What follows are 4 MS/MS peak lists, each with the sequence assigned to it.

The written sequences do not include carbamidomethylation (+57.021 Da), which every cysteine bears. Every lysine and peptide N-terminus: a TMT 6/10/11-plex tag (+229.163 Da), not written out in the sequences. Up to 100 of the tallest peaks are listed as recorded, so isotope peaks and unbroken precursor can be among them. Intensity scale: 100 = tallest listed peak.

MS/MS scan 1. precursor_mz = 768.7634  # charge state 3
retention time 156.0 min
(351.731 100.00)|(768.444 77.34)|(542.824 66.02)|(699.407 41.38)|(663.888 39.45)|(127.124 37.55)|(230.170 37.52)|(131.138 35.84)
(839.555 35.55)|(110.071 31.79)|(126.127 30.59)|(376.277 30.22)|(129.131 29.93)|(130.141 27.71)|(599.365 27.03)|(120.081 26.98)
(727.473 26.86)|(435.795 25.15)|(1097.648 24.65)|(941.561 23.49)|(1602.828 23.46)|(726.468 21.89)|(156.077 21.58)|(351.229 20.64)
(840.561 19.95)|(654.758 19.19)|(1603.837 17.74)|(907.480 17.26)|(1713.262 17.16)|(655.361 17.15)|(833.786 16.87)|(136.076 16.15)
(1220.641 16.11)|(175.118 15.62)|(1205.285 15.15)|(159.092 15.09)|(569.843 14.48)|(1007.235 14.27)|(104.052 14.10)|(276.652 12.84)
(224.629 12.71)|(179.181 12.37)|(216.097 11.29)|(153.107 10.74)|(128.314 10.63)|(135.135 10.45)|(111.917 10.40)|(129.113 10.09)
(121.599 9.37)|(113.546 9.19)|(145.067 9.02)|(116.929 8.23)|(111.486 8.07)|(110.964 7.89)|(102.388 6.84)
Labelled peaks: 351.731: b2^2+; 542.824: b6^2+; 699.407: b9^2+; 663.888: b8^2+; 127.124: reporter; 230.170: intact tag; 131.138: reporter; 126.127: reporter; 129.131: reporter; 130.141: reporter; 599.365: b7^2+; 120.081: immonium F; 1602.828: y15; 1603.837: y15 13C; 907.480: y8; 1220.641: y11; 175.118: y1; 159.092: immonium W; 129.113: immonium R
Best match: KDPVADLEAWVTGFAAR (90%)
Mods: only the fixed ones

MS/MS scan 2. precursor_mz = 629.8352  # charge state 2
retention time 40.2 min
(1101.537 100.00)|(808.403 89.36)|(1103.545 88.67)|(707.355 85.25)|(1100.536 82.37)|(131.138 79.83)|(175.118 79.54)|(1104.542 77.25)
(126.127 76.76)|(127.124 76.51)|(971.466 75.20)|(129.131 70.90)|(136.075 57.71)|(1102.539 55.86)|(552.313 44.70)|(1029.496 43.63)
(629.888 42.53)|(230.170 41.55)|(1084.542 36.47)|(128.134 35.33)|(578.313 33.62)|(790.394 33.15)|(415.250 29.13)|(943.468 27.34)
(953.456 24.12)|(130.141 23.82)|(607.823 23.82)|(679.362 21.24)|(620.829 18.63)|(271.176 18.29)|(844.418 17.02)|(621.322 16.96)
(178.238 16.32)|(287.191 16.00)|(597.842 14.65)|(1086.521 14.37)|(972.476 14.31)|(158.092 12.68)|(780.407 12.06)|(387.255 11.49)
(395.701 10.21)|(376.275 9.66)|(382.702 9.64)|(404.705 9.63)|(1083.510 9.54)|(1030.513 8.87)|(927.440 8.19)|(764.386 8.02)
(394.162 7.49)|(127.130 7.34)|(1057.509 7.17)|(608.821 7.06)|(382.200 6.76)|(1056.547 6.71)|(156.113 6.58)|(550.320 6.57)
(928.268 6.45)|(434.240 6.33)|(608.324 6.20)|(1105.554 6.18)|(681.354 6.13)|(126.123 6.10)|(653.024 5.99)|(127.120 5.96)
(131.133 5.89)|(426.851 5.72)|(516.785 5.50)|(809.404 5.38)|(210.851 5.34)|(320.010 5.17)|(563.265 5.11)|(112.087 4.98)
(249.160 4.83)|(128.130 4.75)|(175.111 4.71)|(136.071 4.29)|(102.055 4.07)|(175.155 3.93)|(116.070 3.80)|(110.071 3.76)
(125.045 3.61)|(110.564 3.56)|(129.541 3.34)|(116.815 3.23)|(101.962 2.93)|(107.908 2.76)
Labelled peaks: 808.403: b5; 707.355: b4; 131.138: reporter; 175.118: y1; 126.127: reporter; 127.124: reporter; 971.466: b6; 129.131: reporter; 136.075: immonium Y; 552.313: y4; 230.170: intact tag; 1084.542: b7; 128.134: reporter; 578.313: b3; 790.394: b5-H2O; 415.250: b2; 943.468: a6; 953.456: b6-H2O; 130.141: reporter; 679.362: a4; 620.829: p-H2O^2+; 271.176: y2-NH3; 844.418: y6; 621.322: p-NH3^2+; 287.191: b1; 972.476: b6 13C; 158.092: y1-NH3; 780.407: a5; 387.255: a2; 394.162: internal YET; 127.130: reporter; 550.320: a3; 434.240: y3-NH3; 681.354: y5; 126.123: reporter; 127.120: reporter; 131.133: reporter; 809.404: b5 13C; 112.087: immonium R-NH3; 128.130: reporter; 102.055: immonium E
Best match: GQYETYLR (99%)
Mods: only the fixed ones

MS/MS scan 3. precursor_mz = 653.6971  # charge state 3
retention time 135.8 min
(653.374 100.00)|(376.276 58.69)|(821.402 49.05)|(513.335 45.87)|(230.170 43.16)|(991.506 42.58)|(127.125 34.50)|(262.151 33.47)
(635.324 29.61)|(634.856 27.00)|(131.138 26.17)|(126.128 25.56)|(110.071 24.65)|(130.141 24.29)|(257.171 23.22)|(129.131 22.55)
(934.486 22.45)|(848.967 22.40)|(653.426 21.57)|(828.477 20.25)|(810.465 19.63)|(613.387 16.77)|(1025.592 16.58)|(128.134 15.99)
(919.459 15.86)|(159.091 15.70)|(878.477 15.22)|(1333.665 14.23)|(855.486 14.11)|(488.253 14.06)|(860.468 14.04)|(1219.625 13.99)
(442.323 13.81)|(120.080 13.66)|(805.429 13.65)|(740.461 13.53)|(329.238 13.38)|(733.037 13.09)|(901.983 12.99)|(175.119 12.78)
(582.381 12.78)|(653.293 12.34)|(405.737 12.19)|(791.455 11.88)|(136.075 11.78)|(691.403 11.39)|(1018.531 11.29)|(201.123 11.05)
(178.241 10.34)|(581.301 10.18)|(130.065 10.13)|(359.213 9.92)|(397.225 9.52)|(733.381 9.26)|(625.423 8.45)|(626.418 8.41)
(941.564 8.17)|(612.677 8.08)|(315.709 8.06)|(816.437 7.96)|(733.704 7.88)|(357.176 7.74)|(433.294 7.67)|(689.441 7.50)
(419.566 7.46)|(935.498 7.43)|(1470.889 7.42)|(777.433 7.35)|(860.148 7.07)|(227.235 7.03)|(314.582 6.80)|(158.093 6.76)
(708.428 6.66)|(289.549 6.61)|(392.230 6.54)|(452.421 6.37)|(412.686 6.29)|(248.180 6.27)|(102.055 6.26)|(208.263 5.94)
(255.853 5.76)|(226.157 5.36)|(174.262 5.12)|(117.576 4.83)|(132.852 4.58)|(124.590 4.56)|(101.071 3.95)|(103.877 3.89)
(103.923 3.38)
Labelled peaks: 376.276: y1; 821.402: b4; 513.335: y2; 230.170: intact tag; 991.506: b6; 127.125: reporter; 635.324: b3; 131.138: reporter; 126.128: reporter; 110.071: immonium H; 130.141: reporter; 257.171: y2^2+; 129.131: reporter; 934.486: b5; 1025.592: y7; 128.134: reporter; 159.091: immonium W; 1333.665: b9; 855.486: y5; 488.253: b2; 1219.625: b8; 120.080: immonium F; 740.461: y4; 359.213: b1; 626.418: y3; 102.055: immonium E
Best match: EEFWLGLDNLHK (99%)
Mods: only the fixed ones

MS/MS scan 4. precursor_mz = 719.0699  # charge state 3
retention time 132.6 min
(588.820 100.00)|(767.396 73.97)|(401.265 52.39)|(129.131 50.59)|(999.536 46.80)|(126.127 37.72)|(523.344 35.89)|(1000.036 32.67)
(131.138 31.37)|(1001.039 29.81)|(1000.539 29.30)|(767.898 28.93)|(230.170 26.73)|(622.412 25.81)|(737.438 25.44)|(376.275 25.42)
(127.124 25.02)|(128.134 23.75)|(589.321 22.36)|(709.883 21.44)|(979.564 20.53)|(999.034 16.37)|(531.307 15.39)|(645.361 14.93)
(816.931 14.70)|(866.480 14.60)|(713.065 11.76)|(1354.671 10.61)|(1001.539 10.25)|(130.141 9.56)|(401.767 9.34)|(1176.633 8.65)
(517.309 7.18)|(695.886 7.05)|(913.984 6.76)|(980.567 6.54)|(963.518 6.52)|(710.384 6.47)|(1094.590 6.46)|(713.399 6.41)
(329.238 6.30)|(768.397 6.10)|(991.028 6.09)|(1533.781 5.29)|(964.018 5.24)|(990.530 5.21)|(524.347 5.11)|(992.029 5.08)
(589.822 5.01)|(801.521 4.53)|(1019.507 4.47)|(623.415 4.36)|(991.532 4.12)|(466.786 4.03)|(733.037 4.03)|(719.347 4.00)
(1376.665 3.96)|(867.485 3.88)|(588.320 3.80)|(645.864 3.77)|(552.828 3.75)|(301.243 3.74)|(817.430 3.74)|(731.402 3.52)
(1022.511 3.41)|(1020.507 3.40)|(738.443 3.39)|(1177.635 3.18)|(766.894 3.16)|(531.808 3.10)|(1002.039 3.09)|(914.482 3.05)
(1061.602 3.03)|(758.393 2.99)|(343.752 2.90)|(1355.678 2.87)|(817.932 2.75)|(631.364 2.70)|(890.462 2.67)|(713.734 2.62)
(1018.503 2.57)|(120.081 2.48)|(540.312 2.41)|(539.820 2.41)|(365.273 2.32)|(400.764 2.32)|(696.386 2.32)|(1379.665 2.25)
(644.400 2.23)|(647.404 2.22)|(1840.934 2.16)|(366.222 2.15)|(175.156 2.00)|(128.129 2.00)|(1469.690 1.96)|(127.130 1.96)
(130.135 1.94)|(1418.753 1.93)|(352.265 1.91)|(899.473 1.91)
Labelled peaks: 588.820: b6^2+; 767.396: b9^2+; 401.265: b3^2+; 129.131: reporter; 126.127: reporter; 523.344: y2; 131.138: reporter; 767.898: b9^2+ 13C; 230.170: intact tag; 622.412: y3; 737.438: y4; 376.275: y1; 127.124: reporter; 128.134: reporter; 589.321: b6^2+ 13C; 709.883: b8^2+; 979.564: y6; 531.307: b5^2+; 645.361: b7^2+; 816.931: b10^2+; 866.480: y5; 713.065: p-H2O^3+; 1354.671: y9; 130.141: reporter; 401.767: b3^2+ 13C; 1176.633: b6; 913.984: y11^2+; 980.567: y6 13C; 710.384: b8^2+ 13C; 1094.590: y7; 713.399: p-H2O^3+ 13C; 329.238: b1; 768.397: b9^2+ 13C2; 1533.781: b9; 524.347: y2 13C; 589.822: b6^2+ 13C2; 801.521: b3; 623.415: y3 13C; 466.786: b4^2+; 867.485: y5 13C; 645.864: b7^2+ 13C; 301.243: a1; 817.430: b10^2+ 13C; 738.443: y4 13C; 1177.635: b6 13C; 531.808: b5^2+ 13C; 914.482: y11^2+ 13C; 1061.602: b5; 758.393: b9-H2O^2+; 343.752: b2^2+; 1355.678: y9 13C; 817.932: b10^2+ 13C2; 890.462: b11^2+; 713.734: p-H2O^3+ 13C2; 120.081: immonium F; 128.129: reporter; 1469.690: y10; 127.130: reporter; 130.135: reporter; 1418.753: b8
Best match: VKDMEDLEDVFK (99%)
Mods: only the fixed ones

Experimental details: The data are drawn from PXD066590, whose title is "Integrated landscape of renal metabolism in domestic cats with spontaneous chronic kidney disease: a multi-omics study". The origin of the sample is Felis catus. Enzyme: trypsin. Data were collected on Orbitrap Fusion Lumos.